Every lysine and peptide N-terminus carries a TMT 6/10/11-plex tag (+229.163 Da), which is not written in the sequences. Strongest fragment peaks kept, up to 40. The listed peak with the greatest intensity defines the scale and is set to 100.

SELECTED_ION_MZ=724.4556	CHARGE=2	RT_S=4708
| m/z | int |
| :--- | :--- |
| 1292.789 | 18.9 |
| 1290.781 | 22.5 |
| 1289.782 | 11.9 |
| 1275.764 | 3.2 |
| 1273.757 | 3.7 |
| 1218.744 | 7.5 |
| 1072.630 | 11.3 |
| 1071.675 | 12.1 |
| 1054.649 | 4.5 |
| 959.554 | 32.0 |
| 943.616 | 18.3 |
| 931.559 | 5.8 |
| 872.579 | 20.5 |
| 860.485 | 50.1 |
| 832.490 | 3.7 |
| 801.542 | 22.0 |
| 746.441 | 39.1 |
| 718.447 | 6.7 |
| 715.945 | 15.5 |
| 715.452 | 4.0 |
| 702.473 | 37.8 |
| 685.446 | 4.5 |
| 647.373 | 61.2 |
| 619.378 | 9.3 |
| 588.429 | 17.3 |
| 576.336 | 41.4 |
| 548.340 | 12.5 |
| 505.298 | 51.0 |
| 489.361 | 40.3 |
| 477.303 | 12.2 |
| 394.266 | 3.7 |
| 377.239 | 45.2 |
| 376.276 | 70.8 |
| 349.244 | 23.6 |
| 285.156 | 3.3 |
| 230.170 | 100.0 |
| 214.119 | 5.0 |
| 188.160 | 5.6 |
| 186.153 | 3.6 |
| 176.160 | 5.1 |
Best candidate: FQAAVNVIK
Conf.: 99%
Mods: only the fixed ones
Molecular formula: C62[13C]8H116N14[15N]2O16
Calculated monoisotopic mass: 1446.8964 Da
Error: +0.1 ppm
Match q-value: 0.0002
From protein: LD25952p (Acbp7, Q9VQI6)
Position in protein: 8-16
Organism: Drosophila melanogaster
Observed mass: 1446.897 Da
Order not shown by the fragments: none
Explained peaks: tag ion at 230.170 | y1 at 376.276 | b4 at 647.373 | b2 at 505.298 | b6 at 860.485 | b1 at 377.239 | b3 at 576.336 | y2 at 489.361 | b5 at 746.441 | y4 at 702.473 | b7 at 959.554 | a1 at 349.244 | y5 at 801.542 | y6 at 872.579 | y7 at 943.616 | y3 at 588.429 | precursor-17^2+ at 715.945 | a3 at 548.340 | a2 at 477.303 | y8 at 1071.675 | b8 at 1072.630 | a4 at 619.378 | a5 at 718.447 | a7 at 931.559 | internal-VN at 214.119 | y8-17 at 1054.649 | y4-17 at 685.446 | precursor-18^2+ at 715.452 | a6 at 832.490 | internal-AVN at 285.156

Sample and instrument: The sample analysed here came from Drosophila melanogaster. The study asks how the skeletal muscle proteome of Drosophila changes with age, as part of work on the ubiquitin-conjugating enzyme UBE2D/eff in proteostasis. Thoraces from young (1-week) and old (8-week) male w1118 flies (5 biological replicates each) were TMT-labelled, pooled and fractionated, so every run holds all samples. Conditions of this sample: run type: fraction series; strain: w1118; material: thorax (skeletal muscle), male; mixed conditions: age 1 week and 8 weeks; fraction: 10. The protease used was trypsin. Data were collected with HCD fragmentation on Orbitrap Fusion.